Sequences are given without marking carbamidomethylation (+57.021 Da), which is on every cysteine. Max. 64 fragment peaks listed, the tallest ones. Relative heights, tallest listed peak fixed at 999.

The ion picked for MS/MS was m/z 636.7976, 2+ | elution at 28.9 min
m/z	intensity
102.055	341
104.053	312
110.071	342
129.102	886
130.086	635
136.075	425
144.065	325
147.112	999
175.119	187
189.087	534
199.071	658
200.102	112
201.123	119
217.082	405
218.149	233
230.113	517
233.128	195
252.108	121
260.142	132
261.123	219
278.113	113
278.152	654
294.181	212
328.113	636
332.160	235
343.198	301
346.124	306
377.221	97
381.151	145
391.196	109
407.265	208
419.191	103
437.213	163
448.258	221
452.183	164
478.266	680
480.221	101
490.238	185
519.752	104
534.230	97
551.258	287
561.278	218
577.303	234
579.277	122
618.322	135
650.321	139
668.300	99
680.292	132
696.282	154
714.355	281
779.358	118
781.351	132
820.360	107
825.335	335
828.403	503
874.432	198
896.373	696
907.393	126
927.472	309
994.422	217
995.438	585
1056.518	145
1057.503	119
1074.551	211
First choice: DTEVNHEAVMK (firm, 99%)
Elemental formula: C52H85N15O20S | Precursor mass error: -0.7 ppm | Explained intensity: 61% | Organism: Mytilus edulis | Neutral mass: 1271.581 Da
Matched peaks: y1 147.112, y1-H2O 129.102, b8 896.373, b2-H2O 199.071, y2 278.152, b3-H2O 328.113, y1-NH3 130.086, b9 995.438, a2 189.087, y7 828.403, b2 217.082, immonium H 110.071, immonium E 102.055, b7 825.335, immonium M 104.053, y8 927.472, b3 346.124, y6 714.355, y5 577.303, y4 448.258, y2-NH3 261.123, HEAV internal 437.213, NHE internal 381.151, y9 1056.518, y2-H2O 260.142, NH internal 252.108, y9-H2O++ 519.752, EVNH internal 480.221, y3 377.221

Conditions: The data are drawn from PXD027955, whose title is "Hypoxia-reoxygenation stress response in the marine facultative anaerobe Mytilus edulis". The origin of the sample is Mytilus edulis. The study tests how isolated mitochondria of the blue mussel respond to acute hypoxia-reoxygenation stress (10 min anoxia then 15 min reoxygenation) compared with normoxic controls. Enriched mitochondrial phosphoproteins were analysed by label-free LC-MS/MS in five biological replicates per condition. Experimental condition: material: digestive gland mitochondria; extract: phosphoprotein enrichment; treatment: hypoxia-reoxygenation (10 min anoxia, 15 min reoxygenation). The proteins underwent trypsin digestion. The instrument in this experiment was Q Exactive.